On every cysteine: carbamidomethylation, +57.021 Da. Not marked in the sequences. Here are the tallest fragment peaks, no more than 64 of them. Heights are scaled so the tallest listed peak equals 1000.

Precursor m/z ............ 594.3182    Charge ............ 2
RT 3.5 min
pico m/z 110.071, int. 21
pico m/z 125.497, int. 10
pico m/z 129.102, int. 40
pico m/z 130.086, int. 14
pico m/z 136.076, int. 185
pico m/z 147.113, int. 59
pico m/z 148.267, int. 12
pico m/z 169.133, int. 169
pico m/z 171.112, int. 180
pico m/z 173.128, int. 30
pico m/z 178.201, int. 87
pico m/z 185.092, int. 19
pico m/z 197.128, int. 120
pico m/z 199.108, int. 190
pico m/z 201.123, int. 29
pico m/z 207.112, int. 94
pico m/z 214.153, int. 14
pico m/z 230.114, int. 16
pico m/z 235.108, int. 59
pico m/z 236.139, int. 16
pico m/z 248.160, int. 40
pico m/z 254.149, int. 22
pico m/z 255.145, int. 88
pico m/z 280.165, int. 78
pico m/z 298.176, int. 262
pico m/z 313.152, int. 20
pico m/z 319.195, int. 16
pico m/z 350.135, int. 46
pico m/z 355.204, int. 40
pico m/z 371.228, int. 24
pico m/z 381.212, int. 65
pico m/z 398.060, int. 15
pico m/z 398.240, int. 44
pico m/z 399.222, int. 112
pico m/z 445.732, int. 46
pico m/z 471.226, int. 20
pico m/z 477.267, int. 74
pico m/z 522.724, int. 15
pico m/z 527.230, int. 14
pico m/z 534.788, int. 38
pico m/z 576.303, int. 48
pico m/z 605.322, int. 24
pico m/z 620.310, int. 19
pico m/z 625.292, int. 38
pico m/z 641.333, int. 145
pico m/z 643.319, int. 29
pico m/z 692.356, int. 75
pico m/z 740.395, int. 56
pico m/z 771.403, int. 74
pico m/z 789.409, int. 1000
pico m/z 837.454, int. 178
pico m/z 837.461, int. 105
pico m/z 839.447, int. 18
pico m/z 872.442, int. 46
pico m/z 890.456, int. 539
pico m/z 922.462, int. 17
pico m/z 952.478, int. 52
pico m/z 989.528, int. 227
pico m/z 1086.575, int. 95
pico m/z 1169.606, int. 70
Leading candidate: TPVTPSQGTATK
Assignment confidence: almost certain
Mods: none; Calculated mass: 1186.6194 Da; Explained intensity: 71%; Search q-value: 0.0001; Order not fixed by the main ion series: G8-T9
Identified fragments: y1-18 at 129.102; y1-17 at 130.086; y1 at 147.113; int(PV-28) at 169.133; a2 at 171.112; int(VT-28) at 173.128; int(PS) at 185.092; int(PV) at 197.128; b2 at 199.108; int(VT) at 201.123; int(GTA) at 230.114; y2 at 248.160; b3-18 at 280.165; b3 at 298.176; int(PSQ) at 313.152; y3 at 319.195; a4 at 371.228; b4-18 at 381.212; b4 at 399.222; y9^2 at 445.732; y5 at 477.267; y11-18^2 at 534.788; y6 at 605.322; y7 at 692.356; y8-18 at 771.403; y8 at 789.409; y9-18 at 872.442; y9 at 890.456; b10-18 at 922.462; y10 at 989.528; y11 at 1086.575

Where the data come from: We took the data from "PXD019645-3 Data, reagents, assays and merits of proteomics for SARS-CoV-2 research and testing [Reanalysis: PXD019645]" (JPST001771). Cleavage enzyme: trypsin. These spectra were measured on Orbitrap Fusion Lumos.